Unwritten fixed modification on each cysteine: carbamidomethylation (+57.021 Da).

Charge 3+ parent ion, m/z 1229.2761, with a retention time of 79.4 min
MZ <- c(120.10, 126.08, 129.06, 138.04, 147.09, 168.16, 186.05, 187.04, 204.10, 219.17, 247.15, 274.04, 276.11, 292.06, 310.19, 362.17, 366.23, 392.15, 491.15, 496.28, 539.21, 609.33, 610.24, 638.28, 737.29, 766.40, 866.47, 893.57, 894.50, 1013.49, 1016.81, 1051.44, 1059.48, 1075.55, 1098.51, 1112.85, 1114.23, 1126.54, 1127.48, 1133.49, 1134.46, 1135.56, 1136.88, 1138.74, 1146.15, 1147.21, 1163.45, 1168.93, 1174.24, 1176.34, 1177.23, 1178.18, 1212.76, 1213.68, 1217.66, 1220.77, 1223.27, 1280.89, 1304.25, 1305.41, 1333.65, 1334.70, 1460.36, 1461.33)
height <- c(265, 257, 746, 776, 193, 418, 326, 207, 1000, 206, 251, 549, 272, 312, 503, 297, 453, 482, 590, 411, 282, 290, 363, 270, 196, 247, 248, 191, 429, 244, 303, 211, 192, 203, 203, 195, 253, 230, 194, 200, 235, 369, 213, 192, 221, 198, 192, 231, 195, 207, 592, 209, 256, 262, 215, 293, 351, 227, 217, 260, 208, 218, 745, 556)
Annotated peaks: {"147.09": "y1", "310.19": "y2", "496.28": "y4", "609.33": "y5", "737.29": "y6", "866.47": "y7", "1013.49": "y8", "1126.54": "y9", "893.57": "y14 2+", "1460.36": "y24 2+", "1016.81": "y25 3+", "247.15": "b2", "362.17": "b3", "491.15": "b4", "638.28": "b5", "766.40": "b6", "1075.55": "b9", "1333.65": "b11", "1135.56": "b19 2+", "129.06": "y1-H2O", "219.17": "a2", "1223.27": "p-H2O 3+", "120.10": "Imm-F", "1127.48": "y9 M+1", "1334.70": "b11 M+1"}
Top hit: VFDEFKPLVEEPQ(+0.98)NLIKQNCELFEQLGEYK via the M+1 peak 55% / VFDEFKPLVEEPQNLIKQ(+0.98)NCELFEQLGEYK via the M+1 peak 30%
Protein: Albumin (ALB, P02768); Protein's organism: Homo sapiens; Observed mass: 3684.806 Da (M+1 peak)

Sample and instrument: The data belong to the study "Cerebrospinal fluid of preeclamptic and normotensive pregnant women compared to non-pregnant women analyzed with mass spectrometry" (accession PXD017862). Sample species: Homo sapiens. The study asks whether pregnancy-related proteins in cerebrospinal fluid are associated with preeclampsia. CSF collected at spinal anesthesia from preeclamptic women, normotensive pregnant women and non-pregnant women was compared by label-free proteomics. Proteolysis was carried out with trypsin. The spectra come from Orbitrap Fusion Lumos, and fragmentation was by HCD. The fragment scans are low resolution (about ±0.5 m/z).